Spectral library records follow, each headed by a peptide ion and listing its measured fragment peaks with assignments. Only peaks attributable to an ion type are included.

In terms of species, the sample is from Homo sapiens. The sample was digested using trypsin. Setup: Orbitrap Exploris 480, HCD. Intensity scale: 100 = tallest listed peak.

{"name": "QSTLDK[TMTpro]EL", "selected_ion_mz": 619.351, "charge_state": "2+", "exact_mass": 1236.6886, "ms2": [[188.102, 13, "a2"], [198.087, 18, "b2-H2O"], [199.071, 10, "b2-NH3"], [216.097, 29, "b2"], [243.133, 18, "y2-H2O"], [299.134, 26, "b3-H2O"], [305.214, 15, "tag ion"], [317.145, 13, "b3"], [412.218, 6, "b4-H2O"], [520.341, 19, "internal-DK[TMTpro]-CO"], [527.245, 14, "b5-H2O"], [548.335, 18, "internal-DK[TMTpro]"], [610.344, 12, "prec-H2O++"], [661.420, 6, "internal-LDK[TMTpro]"], [677.378, 22, "internal-DK[TMTpro]E"], [693.445, 47, "y3"], [762.466, 8, "internal-TLDK[TMTpro]"], [790.461, 11, "y4-H2O"], [791.447, 6, "y4-NH3"], [808.472, 100, "y4"], [921.556, 19, "y5"], [960.531, 6, "b6-NH3"], [1022.603, 9, "y6"]]}
How sure: firm

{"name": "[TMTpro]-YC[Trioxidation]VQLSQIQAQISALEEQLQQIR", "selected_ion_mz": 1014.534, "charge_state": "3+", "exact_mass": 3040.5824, "ms2": [[175.119, 31, "y1"], [200.103, 14, "internal-QA"], [216.097, 14, "internal-SQ"], [242.150, 16, "internal-QL"], [288.203, 16, "y2"], [305.215, 14, "tag ion"], [328.161, 10, "internal-QAQ"], [416.260, 18, "y3"], [468.277, 49, "b1"], [544.319, 18, "y4"], [619.271, 59, "b2"], [657.403, 15, "y5"], [690.345, 21, "a3"], [718.339, 100, "b3"], [785.461, 17, "y6"], [846.397, 27, "b4"], [914.504, 28, "y7"], [959.482, 29, "b5"], [1043.546, 41, "y8"], [1156.632, 35, "y9"], [1227.668, 30, "y10"], [1314.701, 72, "y11"], [1427.782, 27, "y12"], [1555.838, 12, "y13"], [1626.877, 14, "y14"]]}
How sure: good

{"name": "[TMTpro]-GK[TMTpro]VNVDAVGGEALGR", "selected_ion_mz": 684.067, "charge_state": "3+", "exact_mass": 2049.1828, "ms2": [[158.092, 16, "y1-NH3"], [175.119, 60, "y1"], [305.214, 49, "tag ion"], [416.261, 17, "y4"], [611.374, 29, "b6++"], [646.893, 21, "b7++"], [659.346, 20, "y7"], [758.413, 18, "y8"], [829.450, 100, "y9"], [944.476, 23, "y10"], [1043.546, 16, "y11"], [1157.587, 33, "y12"], [1256.657, 19, "y13"]]}
How sure: firm

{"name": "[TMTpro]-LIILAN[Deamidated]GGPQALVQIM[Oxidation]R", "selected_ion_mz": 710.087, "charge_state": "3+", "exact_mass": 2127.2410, "ms2": [[175.118, 11, "y1"], [226.118, 26, "internal-PQ"], [283.139, 8, "internal-GPQ"], [305.214, 7, "tag ion"], [418.298, 41, "b1"], [435.238, 7, "y3"], [499.298, 15, "y4-CH4SO"], [531.381, 67, "b2"], [536.301, 6, "y9++"], [563.296, 15, "y4"], [598.365, 32, "y5-CH4SO"], [644.465, 100, "b3"], [662.364, 25, "y5"], [757.549, 49, "b4"], [775.448, 22, "y6"], [782.487, 37, "y7-CH4SO"], [828.585, 34, "b5"], [846.486, 23, "y7"], [910.542, 12, "y8-CH4SO"], [974.545, 6, "y8"], [1000.632, 12, "b7"], [1007.597, 17, "y9-CH4SO"], [1039.641, 12, "b8-H2O"], [1057.654, 19, "b8"], [1064.619, 7, "prec++"], [1071.599, 6, "y9"], [1121.640, 8, "y11-CH4SO"], [1236.666, 16, "y12-CH4SO"], [1300.668, 6, "y12"], [1307.702, 9, "y13-CH4SO"]]}
How sure: good

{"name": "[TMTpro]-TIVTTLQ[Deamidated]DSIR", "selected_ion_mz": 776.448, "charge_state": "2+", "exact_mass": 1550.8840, "ms2": [[175.119, 85, "y1"], [305.214, 63, "tag ion"], [375.234, 100, "y3"], [406.260, 39, "b1"], [490.261, 14, "y4"], [519.345, 13, "b2"], [618.413, 31, "b3"], [719.460, 17, "b4"], [820.509, 14, "b5"], [934.479, 16, "y8"], [1033.550, 22, "y9"], [1146.636, 13, "y10"], [1177.661, 17, "b8"]]}
How sure: firm